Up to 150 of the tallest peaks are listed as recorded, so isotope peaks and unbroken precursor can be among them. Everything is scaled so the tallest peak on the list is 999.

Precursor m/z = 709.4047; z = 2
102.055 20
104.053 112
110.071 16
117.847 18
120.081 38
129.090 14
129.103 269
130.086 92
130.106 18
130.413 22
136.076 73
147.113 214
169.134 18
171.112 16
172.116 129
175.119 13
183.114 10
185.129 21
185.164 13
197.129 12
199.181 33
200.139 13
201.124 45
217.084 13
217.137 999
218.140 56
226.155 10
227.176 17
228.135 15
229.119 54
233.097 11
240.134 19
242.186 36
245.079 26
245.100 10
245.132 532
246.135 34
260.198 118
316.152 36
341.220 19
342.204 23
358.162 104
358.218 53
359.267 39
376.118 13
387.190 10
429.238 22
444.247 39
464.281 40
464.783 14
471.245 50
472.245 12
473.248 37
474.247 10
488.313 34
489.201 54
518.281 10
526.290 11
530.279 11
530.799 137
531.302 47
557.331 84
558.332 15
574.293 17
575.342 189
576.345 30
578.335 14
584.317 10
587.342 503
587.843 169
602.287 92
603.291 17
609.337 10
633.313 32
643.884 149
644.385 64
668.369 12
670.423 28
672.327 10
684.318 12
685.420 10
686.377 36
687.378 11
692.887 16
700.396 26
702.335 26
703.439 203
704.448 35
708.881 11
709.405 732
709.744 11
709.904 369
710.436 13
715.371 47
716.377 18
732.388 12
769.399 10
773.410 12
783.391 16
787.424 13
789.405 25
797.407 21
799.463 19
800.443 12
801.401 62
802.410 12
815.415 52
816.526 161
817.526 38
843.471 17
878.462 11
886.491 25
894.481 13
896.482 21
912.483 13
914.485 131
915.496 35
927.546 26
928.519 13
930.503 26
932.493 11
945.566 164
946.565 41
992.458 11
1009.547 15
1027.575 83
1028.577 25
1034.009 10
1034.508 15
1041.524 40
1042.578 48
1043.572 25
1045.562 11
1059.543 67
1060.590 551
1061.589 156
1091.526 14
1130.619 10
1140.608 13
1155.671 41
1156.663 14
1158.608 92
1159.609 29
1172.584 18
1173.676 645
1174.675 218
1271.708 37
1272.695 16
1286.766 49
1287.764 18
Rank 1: MIIDELKSEVLK
Confidence in the match: 0.99
Monoisotopic mass: 1416.7898 Da | Share of listed intensity explained: 85% | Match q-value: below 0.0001 | Source protein: Molybdate/tungstate import ATP-binding protein WtpC (MMP1198, Q6LXZ5) | Protein positions: 240-251 | Taxon: Methanococcus maripaludis | Neutral mass: 1416.795 Da
Fragment annotation: 102.055 immonium E; 104.053 immonium M; 129.103 y1-H2O; 130.086 y1-NH3; 130.106 y1-H2O+i; 147.113 y1; 199.181 internal II-CO; 201.124 internal ID-CO; 217.084 internal SE; 217.137 a2; 218.140 a2+i; 227.176 internal II; 229.119 internal ID; 242.186 y2-H2O; 245.079 internal DE; 245.132 b2; 246.135 b2+i; 260.198 y2; 316.152 internal SEV; 342.204 internal IID; 358.162 internal IDE; 358.218 b3; 359.267 y3; 429.238 internal SEVL; 444.247 internal KSEV; 464.281 y8-H2O^2; 464.783 y8-H2O^2+i; 471.245 internal IIDE; 472.245 internal IIDE+i; 473.248 b4; 474.247 b4+i; 488.313 y4; 530.279 b9^2; 530.799 y9^2; 531.302 y9^2+i; 557.331 y5-H2O; 558.332 y5-H2O+i; 574.293 a5; 575.342 y5; 576.345 y5+i; 578.335 y10-H2O^2; 587.342 y10^2; 587.843 y10^2+i; 602.287 b5; 603.291 b5+i; 643.884 y11^2; 644.385 y11^2+i; 685.420 y6-H2O; 687.378 a6; 700.396 prec-H2O^2; 703.439 y6; 704.448 y6+i; 709.405 prec^2; 709.904 prec^2+i; 715.371 b6; 716.377 b6+i; 816.526 y7; 817.526 y7+i; 843.471 b7; 912.483 b8-H2O; 927.546 y8-H2O; 930.503 b8; 945.566 y8; 946.565 y8+i; 1041.524 b9-H2O; 1042.578 y9-H2O; 1043.572 y9-H2O+i; 1059.543 b9; 1060.590 y9; 1061.589 y9+i; 1130.619 a10; 1140.608 b10-H2O; 1155.671 y10-H2O; 1158.608 b10; 1159.609 b10+i; 1173.676 y10; 1174.675 y10+i; 1271.708 b11; 1286.766 y11; 1287.764 y11+i

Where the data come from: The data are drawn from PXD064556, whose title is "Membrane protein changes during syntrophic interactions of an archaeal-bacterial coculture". Species listed for the study: Nitratidesulfovibrio vulgaris str. Hildenborough and Methanococcus maripaludis S2. Recorded for this sample: treatment: monoculture; material: whole cells; medium: CCMA medium, anaerobic, 37 °C; time: stationary phase. Digested with trypsin. Run on Orbitrap Exploris 480, fragmented with HCD.